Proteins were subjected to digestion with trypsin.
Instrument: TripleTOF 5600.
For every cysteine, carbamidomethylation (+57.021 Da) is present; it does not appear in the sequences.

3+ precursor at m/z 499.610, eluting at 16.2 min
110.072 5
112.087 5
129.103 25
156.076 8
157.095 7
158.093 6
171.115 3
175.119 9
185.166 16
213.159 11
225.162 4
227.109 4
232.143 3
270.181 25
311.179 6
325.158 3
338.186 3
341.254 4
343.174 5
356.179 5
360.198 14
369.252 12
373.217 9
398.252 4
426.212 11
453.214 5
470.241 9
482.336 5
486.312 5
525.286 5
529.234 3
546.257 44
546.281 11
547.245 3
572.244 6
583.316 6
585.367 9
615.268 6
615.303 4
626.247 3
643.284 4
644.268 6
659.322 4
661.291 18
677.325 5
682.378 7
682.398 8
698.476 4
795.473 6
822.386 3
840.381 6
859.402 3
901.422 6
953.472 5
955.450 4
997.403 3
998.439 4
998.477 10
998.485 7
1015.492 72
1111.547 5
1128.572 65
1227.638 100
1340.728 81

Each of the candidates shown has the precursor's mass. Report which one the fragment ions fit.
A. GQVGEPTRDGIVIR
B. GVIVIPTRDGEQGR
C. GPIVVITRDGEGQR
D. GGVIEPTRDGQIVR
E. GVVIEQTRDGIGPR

Which one? B, GVIVIPTRDGEQGR.

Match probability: 99%
Explained peaks:
R-NH3 immonium	112.087
a2	129.103
b2	157.095
y1-NH3	158.093
y1	175.119
int. VI-CO	185.166
int. VI	213.159
y2	232.143
b3	270.181
a4	341.254
y3-NH3	343.174
y3	360.198
b4	369.252
int. PTRD	470.241
b5	482.336
y5-NH3	529.234
y5	546.257
y6-H2O	643.284
y6-NH3	644.268
y6	661.291
y8-NH3	901.422
y9-NH3	998.477
y9	1015.492
y10-NH3	1111.547
y10	1128.572
y11	1227.638
y12	1340.728